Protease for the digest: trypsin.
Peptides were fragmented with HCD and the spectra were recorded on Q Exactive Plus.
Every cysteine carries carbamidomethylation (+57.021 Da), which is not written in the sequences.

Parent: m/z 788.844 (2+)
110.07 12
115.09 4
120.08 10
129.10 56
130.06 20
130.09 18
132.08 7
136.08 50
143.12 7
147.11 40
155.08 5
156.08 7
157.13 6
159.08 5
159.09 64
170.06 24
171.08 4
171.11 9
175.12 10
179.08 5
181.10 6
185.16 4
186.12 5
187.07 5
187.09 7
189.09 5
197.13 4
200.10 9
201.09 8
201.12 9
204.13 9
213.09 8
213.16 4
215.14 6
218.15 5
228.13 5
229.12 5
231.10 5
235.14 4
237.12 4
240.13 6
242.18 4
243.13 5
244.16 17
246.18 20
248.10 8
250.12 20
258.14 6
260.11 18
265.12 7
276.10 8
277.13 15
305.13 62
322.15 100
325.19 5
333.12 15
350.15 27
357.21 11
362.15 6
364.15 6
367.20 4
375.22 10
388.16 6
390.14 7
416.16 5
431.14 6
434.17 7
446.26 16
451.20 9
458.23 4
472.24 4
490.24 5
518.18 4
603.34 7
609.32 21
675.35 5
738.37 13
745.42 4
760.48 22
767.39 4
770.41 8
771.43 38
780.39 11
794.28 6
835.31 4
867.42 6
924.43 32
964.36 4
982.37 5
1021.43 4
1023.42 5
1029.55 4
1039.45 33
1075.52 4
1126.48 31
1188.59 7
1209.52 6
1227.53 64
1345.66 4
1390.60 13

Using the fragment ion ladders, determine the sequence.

The 2+ precursor ion, m/z 788.844, has neutral mass 1575.673 Da.

y ions read from the C-terminal end; the starting point is water plus a proton (19.018):
y1 147.11: +128.09 = K
y2 246.18: +99.07 = V
y3 375.22: +129.04 = E
y4 446.26: +71.04 = A
y5 609.32: +163.06 = Y
y6 738.37: +129.05 = E
y7 867.42: +129.05 = E
y8 924.43: +57.01 = G
y9 1039.45: +115.02 = D
y10 1126.48: +87.03 = S
y11 1227.53: +101.05 = T
y12 1390.60: +163.07 = Y
Mass difference, last y ion to MH+: 186.08 = W

Series: b; read from: N-terminus; start: a proton (1.007):
b2 350.15: +349.14 = a gap that fits W + Y (order open)
b3 451.20: +101.05 = T

The match is WYTSDGEEYAEVK (calculated mass 1575.673 Da).

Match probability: 0.99
Explained peaks:
322.15  a(2)
1227.53  y(11)
159.09  immonium W
129.10  y(1)-H2O
136.08  immonium Y
147.11  y(1)
1039.45  y(9)
924.43  y(8)
1126.48  y(10)
350.15  b(2)
609.32  y(5)
246.18  y(2)
130.09  y(1)-NH3
446.26  y(4)
738.37  y(6)
1390.60  y(12)
357.21  y(3)-H2O
375.22  y(3)
451.20  b(3)
201.12  int. EV-CO
201.09  int. AE
265.12  int. YT
867.42  y(7)
1209.52  y(11)-H2O
364.15  int. EYA
229.12  int. EV
159.08  int. GE-CO
187.07  int. GE
189.09  int. TS
1021.43  y(9)-H2O
237.12  int. YT-CO
171.08  int. TS-H2O